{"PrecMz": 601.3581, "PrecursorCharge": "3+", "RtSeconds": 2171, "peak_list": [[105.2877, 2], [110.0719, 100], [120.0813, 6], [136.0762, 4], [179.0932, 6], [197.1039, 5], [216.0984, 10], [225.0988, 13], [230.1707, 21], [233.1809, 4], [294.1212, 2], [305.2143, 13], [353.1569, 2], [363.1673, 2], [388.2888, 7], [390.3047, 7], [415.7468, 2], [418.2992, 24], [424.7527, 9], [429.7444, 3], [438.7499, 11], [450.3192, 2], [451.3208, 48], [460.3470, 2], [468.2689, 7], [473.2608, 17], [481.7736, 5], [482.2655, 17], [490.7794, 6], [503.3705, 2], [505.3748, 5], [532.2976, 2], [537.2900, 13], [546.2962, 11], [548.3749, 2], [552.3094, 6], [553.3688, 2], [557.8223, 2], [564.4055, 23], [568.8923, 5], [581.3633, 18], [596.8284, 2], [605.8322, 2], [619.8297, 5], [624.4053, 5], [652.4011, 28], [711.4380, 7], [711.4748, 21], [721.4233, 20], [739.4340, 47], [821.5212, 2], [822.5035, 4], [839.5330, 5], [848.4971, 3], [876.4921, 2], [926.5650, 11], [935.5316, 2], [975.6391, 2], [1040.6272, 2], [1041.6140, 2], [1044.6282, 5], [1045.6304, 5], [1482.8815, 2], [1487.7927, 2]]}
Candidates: {"[TMTpro]-LYASHSQFIK[TMTpro]": "99%"}
Modified residues: a TMTpro tag on the N-terminus and a TMTpro tag on K10
Molecular formula: C72[13C]14H134N16[15N]4O21
Calculated monoisotopic mass: 1801.0384 Da
Cleavages seen: 9 of 9
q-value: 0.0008
Organism: Mus musculus
Stretches of unproven order: none
Matched peaks:
m/z 451.32: y1
m/z 564.41: y2
m/z 711.47: y3
m/z 839.53: y4
m/z 926.57: y5
m/z 418.30: b1
m/z 581.36: b2
m/z 652.40: b3
m/z 739.43: b4
m/z 876.49: b5
m/z 438.75: b5++
m/z 482.27: b6++
m/z 546.30: b7++
m/z 619.83: b8++
m/z 821.52: y4-H2O
m/z 822.50: y4-NH3
m/z 721.42: b4-H2O
m/z 429.74: b5-H2O++
m/z 473.26: b6-H2O++
m/z 537.29: b7-H2O++
m/z 390.30: a1
m/z 553.37: a2
m/z 624.41: a3
m/z 711.44: a4
m/z 848.50: a5
m/z 197.10: int SH-CO
m/z 216.10: int SQ
m/z 225.10: int SH
m/z 353.16: int HSQ
m/z 363.17: int SQF
m/z 110.07: H immonium
m/z 120.08: F immonium
m/z 136.08: Y immonium
m/z 305.21: cleaved tag

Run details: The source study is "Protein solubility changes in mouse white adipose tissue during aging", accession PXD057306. The material is from Mus musculus. Recorded for this sample: run type: fraction series; material: white adipose tissue; fraction: basic pH reverse phase fraction 40. Protease: trypsin. Peptides were fragmented with HCD and the spectra were recorded on Q Exactive HF.